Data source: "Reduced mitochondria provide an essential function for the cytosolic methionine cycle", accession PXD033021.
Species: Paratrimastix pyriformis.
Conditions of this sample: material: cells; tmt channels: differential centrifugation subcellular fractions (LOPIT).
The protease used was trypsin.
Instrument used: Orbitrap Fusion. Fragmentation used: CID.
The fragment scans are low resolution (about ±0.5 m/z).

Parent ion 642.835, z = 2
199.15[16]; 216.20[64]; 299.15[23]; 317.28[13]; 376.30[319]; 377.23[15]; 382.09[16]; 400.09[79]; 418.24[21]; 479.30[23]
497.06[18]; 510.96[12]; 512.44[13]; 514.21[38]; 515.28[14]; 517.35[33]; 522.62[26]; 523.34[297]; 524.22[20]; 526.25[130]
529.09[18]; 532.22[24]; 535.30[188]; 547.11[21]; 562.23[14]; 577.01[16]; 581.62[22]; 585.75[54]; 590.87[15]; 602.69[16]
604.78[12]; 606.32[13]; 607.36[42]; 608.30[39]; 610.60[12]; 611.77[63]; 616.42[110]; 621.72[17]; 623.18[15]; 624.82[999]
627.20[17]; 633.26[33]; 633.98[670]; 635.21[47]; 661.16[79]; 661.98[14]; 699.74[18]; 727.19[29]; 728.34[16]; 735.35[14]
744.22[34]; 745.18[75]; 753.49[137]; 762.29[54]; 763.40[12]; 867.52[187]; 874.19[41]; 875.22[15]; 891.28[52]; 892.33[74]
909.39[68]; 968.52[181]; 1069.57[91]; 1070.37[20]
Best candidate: NTTTNETFK(+229.16) (secure, 99%)
Molecular formula: C52[13C]4H90N13[15N]O20 | Calculated monoisotopic mass: 1283.6560 Da | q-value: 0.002 | Source protein: Palmitoyltransferase (PAPYR_3631, A0ABQ8UM32) | Position in protein: 285-293 | Taxon: Paratrimastix pyriformis | Precursor neutral mass: 1283.655 Da
Fragment assignments: 216.20 [b2] | 299.15 [b3-18] | 376.30 [y1] | 377.23 [y1 13C] | 400.09 [b4-18] | 418.24 [b4] | 514.21 [b5-18] | 523.34 [y2] | 524.22 [y2 13C] | 526.25 [y7-18(2+)] | 532.22 [b5] | 535.30 [y7(2+)] | 585.75 [y8(2+)] | 607.36 [y3-17] | 633.26 [a6] | 633.98 [p-18(2+)] | 661.16 [b6] | 661.98 [b6 13C] | 744.22 [b7-18] | 753.49 [y4] | 762.29 [b7] | 763.40 [b7 13C] | 867.52 [y5] | 892.33 [b8-17] | 909.39 [b8] | 968.52 [y6] | 1069.57 [y7]